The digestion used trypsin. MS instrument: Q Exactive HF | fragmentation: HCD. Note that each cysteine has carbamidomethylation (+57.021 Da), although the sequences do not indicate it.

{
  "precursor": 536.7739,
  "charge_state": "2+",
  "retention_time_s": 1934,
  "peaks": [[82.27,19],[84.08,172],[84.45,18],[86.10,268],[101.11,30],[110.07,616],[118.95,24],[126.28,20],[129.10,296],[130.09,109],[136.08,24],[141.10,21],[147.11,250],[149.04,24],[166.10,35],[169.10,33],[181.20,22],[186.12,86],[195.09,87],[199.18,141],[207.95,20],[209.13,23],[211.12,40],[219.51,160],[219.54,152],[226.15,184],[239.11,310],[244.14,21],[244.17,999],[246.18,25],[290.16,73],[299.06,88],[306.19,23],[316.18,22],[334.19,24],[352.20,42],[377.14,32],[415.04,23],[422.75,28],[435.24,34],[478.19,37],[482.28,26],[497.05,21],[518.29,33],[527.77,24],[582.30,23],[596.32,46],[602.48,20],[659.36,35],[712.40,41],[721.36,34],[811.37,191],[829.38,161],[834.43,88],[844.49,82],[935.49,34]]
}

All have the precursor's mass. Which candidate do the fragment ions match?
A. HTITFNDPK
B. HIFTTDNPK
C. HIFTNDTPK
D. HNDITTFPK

It's A: HTITFNDPK. Looking at matched b and y ions, we get 8 for A, 4 for B, 4 for C and 4 for D.

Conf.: firm
Peaks accounted for: y1+ (147.11); y2+ (244.17); y6+ (721.36); y7+ (834.43); y8+ (935.49); b2+ (239.11); b3+ (352.20); b7+ (829.38); y1-H2O+ (129.10); y1-NH3+ (130.09); y2-H2O+ (226.15); b3-H2O+ (334.19); b4-H2O+ (435.24); b5-H2O+ (582.30); b7-H2O+ (811.37); a2+ (211.12); precursor-H2O++ (527.77); internal FND (377.14); internal TFND (478.19); imm(K-NH3) (84.08); imm(L/I) (86.10); imm(K) (101.11); imm(H) (110.07)